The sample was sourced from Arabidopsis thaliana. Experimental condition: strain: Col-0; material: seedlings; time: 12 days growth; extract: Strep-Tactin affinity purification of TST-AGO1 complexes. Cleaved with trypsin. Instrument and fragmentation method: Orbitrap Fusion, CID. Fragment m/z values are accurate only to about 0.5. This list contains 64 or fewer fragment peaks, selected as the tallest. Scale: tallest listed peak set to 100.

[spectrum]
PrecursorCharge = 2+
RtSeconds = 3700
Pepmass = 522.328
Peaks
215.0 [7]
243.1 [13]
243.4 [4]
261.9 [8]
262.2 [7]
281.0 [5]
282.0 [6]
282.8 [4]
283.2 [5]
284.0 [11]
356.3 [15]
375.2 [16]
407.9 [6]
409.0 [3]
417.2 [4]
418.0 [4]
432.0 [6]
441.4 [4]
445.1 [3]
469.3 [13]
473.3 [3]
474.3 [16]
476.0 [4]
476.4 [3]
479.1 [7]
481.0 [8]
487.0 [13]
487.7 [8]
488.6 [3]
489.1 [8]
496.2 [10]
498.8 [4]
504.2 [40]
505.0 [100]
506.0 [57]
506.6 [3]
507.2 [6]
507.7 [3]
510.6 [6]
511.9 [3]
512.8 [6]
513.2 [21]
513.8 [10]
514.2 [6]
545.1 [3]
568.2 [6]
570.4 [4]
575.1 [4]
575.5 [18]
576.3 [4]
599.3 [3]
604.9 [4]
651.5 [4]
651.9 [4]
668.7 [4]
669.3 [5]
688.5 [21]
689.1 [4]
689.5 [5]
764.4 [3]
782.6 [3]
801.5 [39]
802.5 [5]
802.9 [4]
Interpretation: LEILTVLSR
Conf.: 0.99
Modifications: none
Formula: C47H86N12O14
Share of listed intensity explained: 32%
Neutral mass: 1042.641 Da
Residues the ladder does not order: L1-E2, S8-R9
Annotated peaks:
  262.2 y2
  375.2 y3
  474.3 y4
  575.5 y5
  688.5 y6
  801.5 y7
  243.1 b2
  356.3 b3
  469.3 b4
  570.4 b5
  669.3 b6
  782.6 b7
  764.4 b7-H2O
  513.2 prec-H2O^2
  576.3 y5 isotope
  802.5 y7 isotope